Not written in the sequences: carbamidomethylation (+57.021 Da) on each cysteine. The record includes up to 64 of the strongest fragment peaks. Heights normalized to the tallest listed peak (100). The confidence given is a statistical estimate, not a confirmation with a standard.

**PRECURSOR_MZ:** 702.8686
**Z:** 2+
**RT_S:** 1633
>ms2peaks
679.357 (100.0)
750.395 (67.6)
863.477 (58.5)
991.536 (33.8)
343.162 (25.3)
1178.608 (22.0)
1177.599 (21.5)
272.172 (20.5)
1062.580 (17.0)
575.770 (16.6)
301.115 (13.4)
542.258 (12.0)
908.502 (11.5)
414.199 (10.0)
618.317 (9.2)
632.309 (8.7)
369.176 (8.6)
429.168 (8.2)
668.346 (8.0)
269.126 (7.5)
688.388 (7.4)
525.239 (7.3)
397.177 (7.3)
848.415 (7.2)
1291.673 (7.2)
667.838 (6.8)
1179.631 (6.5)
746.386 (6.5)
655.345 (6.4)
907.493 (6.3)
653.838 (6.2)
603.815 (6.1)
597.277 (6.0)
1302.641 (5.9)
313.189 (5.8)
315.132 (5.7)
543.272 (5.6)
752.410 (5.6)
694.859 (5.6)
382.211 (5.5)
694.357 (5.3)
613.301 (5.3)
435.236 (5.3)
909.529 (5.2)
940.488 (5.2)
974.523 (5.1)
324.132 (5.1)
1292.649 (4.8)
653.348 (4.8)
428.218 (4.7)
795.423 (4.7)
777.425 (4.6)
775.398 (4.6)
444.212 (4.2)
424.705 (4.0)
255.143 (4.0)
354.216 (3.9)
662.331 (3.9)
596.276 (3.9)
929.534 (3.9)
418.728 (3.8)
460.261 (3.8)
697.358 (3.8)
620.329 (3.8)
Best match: INDAQLAPFYPR (high, 99%)
Modifications: none
Elemental formula: C65H97N17O18
Mass error: +2.1 ppm
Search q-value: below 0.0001
Observed mass: 1403.723 Da
Order not shown by the fragments: I1-N2, P8-F9, P11-R12
Ion assignments:
ion	m/z
y2	272.172
y3	435.236
y5	679.357
y6	750.395
y7	863.477
y8	991.536
y9	1062.580
y10	1177.599
b3	343.162
b4	414.199
b5	542.258
b6	655.345
y2-17	255.143
y5-17	662.331
b4-17	397.177
p-17(2+)	694.357
int. NDA	301.115
int. AQL	313.189
int. DAQ	315.132
p-17(2+) iso1	694.859
y10 iso1	1178.608

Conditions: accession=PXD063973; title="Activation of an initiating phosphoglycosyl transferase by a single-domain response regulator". The origin of the sample is Myxococcus xanthus DK 1622. Conditions of this sample: strain: DK1622 background; material: cells. The digest was prepared with trypsin. Note that the data were acquired on Orbitrap Exploris 480 with HCD fragmentation.